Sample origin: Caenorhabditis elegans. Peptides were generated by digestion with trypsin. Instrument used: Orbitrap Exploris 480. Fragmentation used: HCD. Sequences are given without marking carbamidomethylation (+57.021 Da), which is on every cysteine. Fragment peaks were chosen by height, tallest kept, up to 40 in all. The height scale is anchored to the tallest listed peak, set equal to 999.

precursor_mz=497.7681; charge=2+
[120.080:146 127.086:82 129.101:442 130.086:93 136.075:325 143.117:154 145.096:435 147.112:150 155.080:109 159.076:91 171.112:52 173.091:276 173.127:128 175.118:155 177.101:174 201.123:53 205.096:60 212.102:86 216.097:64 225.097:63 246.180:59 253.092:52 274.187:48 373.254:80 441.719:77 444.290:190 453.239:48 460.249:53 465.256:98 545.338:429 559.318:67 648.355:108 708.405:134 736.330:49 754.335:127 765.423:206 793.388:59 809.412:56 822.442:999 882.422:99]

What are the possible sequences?
ATGGYTAVVR (very strong, 99%)

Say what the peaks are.
136.075  imm. Y
143.117  int(AV-CO)
145.096  a2
155.080  b2-H2O
159.076  int(TG)
171.112  int(AV)
173.091  b2
175.118  y1
212.102  b3-H2O
216.097  int(TGG)
274.187  y2
373.254  y3
444.290  y4
453.239  y9-H2O^2+
545.338  y5
708.405  y6
765.423  y7
822.442  y8

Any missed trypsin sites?
The peptide contains none.

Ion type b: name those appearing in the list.
b2.